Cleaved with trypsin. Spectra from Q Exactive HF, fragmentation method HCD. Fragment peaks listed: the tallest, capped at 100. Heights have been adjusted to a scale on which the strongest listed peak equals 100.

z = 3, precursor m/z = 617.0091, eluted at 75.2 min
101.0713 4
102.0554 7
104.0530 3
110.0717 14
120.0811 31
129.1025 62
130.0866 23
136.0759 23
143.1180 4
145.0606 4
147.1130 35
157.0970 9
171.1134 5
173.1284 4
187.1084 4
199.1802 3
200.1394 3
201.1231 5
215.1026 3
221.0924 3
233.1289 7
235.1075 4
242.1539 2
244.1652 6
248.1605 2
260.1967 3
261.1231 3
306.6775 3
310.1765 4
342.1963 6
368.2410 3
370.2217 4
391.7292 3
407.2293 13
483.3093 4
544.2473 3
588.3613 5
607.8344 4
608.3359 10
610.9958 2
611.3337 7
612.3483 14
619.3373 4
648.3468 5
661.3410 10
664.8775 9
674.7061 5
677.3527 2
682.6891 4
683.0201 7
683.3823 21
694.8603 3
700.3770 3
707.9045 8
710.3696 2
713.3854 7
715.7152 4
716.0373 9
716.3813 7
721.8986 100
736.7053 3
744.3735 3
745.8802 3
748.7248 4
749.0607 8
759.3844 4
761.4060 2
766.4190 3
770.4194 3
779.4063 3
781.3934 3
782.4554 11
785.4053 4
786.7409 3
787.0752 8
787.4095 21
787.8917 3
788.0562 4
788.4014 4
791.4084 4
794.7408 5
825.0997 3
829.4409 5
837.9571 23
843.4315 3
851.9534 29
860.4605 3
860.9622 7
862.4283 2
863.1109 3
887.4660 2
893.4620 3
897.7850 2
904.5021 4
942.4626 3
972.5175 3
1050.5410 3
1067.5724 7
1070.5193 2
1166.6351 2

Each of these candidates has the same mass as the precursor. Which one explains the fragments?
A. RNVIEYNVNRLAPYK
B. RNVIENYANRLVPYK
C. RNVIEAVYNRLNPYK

C, RNVIEAVYNRLNPYK. In terms of matched b and y ions, the counts are 12 for A, 12 for B and 21 for C.

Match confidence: 99%
Matched peaks: 147.11 = y1 | 310.18 = y2 | 407.23 = y3 | 904.50 = y7 | 1067.57 = y8 | 1166.64 = y9 | 619.34 = y10++ | 370.22 = b3 | 483.31 = b4 | 242.15 = b4++ | 612.35 = b5 | 306.68 = b5++ | 683.38 = b6 | 342.20 = b6++ | 782.46 = b7 | 391.73 = b7++ | 608.34 = b10++ | 664.88 = b11++ | 721.90 = b12++ | 770.42 = b13++ | 851.95 = b14++ | 129.10 = y1-H2O | 130.09 = y1-NH3 | 887.47 = y7-NH3 | 1050.54 = y8-NH3 | 837.96 = y14-H2O++ | 713.39 = b12-NH3++ | 611.33 = parent-NH3+++ | 143.12 = int(AV-CO) | 171.11 = int(AV) | 233.13 = int(PY-CO) | 261.12 = int(PY) | 102.06 = E immonium | 136.08 = Y immonium